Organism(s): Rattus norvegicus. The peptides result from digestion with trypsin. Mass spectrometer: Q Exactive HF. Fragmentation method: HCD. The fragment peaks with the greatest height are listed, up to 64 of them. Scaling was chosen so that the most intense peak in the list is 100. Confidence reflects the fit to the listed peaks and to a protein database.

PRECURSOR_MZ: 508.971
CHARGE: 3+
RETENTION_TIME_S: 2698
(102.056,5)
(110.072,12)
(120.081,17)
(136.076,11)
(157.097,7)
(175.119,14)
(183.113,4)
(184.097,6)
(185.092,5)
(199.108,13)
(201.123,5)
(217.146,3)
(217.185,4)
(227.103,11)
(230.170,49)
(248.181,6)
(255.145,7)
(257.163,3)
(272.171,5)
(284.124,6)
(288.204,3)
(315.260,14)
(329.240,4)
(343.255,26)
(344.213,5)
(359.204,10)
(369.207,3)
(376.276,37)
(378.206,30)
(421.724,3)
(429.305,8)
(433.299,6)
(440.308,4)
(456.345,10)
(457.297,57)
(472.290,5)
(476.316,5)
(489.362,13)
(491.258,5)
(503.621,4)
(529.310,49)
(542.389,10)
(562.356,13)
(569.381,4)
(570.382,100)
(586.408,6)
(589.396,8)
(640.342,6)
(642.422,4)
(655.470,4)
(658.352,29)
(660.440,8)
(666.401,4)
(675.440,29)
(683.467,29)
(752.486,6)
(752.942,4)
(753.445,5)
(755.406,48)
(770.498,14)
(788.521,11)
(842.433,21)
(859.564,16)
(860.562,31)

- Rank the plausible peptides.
  [TMT6plex]-GGLIISPEGLSPR (0.99)

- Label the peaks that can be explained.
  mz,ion
175.119,y1
272.171,y2
359.204,y3
472.290,y4
529.310,y5
658.352,y6
755.406,y7
378.206,y7++
842.433,y8
421.724,y8++
344.213,b2
457.297,b3
570.382,b4
683.467,b5
770.498,b6
255.145,y2-NH3
640.342,y6-H2O
752.486,b6-H2O
429.305,a3
542.389,a4
655.470,a5
157.097,internal SP-CO
183.113,internal IS-H2O
185.092,internal SP
199.108,internal PE-CO
201.123,internal IS
227.103,internal PE
284.124,internal PEG
102.056,immonium E
230.170,whole tag

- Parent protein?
  Acyl-CoA dehydrogenase family, member 10 (Acad10, A0ABZ3NNP8), residues 650 to 662.

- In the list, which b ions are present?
  b2, b3, b4, b5 and b6.